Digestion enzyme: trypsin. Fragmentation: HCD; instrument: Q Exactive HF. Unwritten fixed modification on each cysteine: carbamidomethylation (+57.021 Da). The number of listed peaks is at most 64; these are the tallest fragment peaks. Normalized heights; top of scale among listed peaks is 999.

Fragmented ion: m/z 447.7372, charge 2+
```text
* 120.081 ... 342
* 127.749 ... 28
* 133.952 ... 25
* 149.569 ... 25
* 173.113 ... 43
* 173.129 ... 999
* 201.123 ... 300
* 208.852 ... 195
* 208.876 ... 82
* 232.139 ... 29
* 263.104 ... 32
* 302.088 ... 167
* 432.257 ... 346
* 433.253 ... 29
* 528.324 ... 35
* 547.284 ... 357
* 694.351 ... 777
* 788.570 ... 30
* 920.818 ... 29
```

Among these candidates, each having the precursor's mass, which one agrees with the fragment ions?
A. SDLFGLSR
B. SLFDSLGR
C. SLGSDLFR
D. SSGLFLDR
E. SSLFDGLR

SLFDSLGR (B).

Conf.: confident, 99%
Peak annotations: 232.139 y2 +GR | 432.257 y4 +SL | 547.284 y5 +D | 694.351 y6 +F | 201.123 b2 +SL | 173.129 a2 | 263.104 internal-FD | 120.081 immonium F